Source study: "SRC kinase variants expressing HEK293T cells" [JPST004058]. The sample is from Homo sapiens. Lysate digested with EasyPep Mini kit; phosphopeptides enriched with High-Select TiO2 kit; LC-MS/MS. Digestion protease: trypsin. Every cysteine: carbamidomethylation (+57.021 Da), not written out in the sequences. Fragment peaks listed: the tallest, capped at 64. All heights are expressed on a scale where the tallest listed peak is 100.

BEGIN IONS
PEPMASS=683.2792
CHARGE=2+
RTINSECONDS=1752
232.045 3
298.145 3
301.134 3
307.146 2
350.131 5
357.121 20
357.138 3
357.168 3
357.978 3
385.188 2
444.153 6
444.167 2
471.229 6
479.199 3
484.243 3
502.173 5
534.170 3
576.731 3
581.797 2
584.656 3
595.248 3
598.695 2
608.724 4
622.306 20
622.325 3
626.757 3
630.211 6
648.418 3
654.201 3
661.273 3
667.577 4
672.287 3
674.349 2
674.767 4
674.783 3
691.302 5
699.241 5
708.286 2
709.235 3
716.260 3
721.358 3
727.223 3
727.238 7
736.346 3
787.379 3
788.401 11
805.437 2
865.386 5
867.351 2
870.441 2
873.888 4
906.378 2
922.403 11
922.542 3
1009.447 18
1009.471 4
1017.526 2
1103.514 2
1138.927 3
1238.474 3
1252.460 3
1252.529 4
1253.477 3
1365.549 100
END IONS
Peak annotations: {"y2": 307.146, "b2": 357.121, "b3": 444.153, "y5": 622.306, "b5": 630.211, "precursor-NH3(2+)": 674.767, "b6-NH3": 727.238, "y6": 736.346, "y7": 865.386, "y8": 922.403, "y9": 1009.447, "y10": 1252.460, "precursor": 1365.549}
Ranking: {"IY(ph)SGENPFACK": "99%"}
Molecular formula: C57H85N14O21PS
Matched intensity: 55%
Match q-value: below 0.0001
From protein: Zinc finger protein OZF (ZNF146, Q15072)
Neutral mass: 1364.544 Da
Stretches of unproven order: P7-A9, C10-K11